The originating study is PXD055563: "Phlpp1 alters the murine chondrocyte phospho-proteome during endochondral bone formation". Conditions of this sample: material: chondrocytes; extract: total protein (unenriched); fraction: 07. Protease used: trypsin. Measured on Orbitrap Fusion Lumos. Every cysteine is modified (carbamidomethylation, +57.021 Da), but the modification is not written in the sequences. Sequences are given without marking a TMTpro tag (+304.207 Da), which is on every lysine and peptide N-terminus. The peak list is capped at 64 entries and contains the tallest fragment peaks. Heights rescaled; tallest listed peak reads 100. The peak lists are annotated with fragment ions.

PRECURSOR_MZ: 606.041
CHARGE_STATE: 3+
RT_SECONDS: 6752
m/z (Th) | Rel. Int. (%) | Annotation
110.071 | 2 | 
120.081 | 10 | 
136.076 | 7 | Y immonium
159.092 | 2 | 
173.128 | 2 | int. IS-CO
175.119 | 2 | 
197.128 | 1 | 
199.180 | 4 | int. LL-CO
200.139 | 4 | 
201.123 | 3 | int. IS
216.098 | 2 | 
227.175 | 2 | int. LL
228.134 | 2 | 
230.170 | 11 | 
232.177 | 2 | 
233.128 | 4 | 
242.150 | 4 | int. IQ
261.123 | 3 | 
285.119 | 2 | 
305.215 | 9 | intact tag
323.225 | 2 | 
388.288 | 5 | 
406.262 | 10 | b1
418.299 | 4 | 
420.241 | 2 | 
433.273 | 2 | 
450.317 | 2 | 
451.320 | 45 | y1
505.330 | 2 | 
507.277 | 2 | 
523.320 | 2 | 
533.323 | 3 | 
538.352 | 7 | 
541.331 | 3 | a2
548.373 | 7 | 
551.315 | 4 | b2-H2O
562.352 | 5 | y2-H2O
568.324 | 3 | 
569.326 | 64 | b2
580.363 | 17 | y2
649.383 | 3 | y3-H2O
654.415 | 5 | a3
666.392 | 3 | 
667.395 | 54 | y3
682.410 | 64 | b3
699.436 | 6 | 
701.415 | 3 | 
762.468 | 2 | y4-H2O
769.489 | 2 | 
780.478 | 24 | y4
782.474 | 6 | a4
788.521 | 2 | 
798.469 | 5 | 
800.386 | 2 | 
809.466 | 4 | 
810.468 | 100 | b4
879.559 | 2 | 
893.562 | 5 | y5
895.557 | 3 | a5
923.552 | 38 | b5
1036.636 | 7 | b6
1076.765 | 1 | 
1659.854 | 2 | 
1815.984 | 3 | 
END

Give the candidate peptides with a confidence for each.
{"TYIQLLISEK": 0.99}

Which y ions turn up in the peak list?
y1, y2, y3, y4 and y5.

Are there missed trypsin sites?
The peptide contains none.